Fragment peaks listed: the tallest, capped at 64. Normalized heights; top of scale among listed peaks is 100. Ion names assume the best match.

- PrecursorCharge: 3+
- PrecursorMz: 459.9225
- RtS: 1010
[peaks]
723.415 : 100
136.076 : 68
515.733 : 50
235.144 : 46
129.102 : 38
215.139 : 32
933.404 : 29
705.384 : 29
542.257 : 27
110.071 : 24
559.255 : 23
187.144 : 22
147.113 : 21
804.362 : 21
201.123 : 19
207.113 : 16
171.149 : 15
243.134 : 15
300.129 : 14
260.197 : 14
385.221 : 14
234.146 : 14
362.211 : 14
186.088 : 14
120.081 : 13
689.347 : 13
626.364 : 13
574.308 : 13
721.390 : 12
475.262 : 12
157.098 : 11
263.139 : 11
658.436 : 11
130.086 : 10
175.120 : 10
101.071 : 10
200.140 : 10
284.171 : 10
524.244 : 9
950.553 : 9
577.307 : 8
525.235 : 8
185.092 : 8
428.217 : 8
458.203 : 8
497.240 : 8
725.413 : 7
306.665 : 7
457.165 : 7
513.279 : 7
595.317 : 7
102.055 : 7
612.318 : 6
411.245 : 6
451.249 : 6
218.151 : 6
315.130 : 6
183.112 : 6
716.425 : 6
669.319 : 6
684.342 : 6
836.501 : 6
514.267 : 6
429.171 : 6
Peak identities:
- imm(Q), 101.071
- imm(E), 102.055
- imm(H), 110.071
- y1-H2O, 129.102
- y1-NH3, 130.086
- y1, 147.113
- a2, 215.139
- b2, 243.134
- y2, 284.171
- internal GQN, 300.129
- internal EGQ, 315.130
- y6++, 362.211
- y3, 385.221
- b4, 428.217
- internal EGQN, 429.171
- y4, 513.279
- a5, 514.267
- b5-H2O, 524.244
- b5-NH3, 525.235
- b5, 542.257
- internal PLQTH, 577.307
- y5, 626.364
- y6, 723.415
- y7, 836.501
- y8, 950.553
Rank 1: IEGQNLPLQTHK
Confidence in the match: confident, 99%
Calculated monoisotopic mass: 1376.7412 Da
Error: +3.2 ppm
Bonds covered: 9 of 11
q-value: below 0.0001
Organism: Cellulophaga lytica
Measured neutral mass: 1376.746 Da
Order not shown by the fragments: I1-E2, G3-Q4

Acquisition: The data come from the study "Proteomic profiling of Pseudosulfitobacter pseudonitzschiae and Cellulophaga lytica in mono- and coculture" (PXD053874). Species in the dataset: Cellulophaga lytica and Pseudosulfitobacter pseudonitzschiae. Sample details: material: cells from agar colonies; medium: RMAR agar (1.2% agar). Proteins were subjected to digestion with trypsin. Fragment spectra were generated by HCD and measured on Orbitrap Exploris 480.